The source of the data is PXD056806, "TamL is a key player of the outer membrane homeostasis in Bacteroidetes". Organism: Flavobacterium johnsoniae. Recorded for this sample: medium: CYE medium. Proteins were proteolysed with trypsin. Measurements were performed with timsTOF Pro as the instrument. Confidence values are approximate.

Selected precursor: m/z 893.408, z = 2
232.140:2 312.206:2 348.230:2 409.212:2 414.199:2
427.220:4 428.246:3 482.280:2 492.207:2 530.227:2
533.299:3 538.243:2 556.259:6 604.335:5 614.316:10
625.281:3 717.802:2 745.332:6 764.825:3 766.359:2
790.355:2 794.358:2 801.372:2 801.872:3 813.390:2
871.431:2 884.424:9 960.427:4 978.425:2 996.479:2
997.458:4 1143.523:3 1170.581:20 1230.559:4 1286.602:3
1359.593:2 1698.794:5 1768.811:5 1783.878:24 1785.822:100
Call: SPIEESFYDNAADLSK, probability 99%
Mods: none
Monoisotopic mass: 1784.8105 Da
Explained intensity: 59%
Bond coverage: 8 of 15
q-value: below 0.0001
Protein: TonB-dependent receptor (BKM63_07250, A0A1J7BVF0)
Neutral mass: 1784.801 Da
Annotation:
1785.822 precursor
884.424 precursor-H2O²⁺
556.259 b5
604.335 y6
1698.794 y15
427.220 b4
1230.559 y11
801.872 y14²⁺ 13C
533.299 y5
625.281 b6-H2O
1143.523 y10
538.243 b5-H2O
1359.593 y12
801.372 y14²⁺
409.212 b4-H2O
790.355 b7
996.479 y9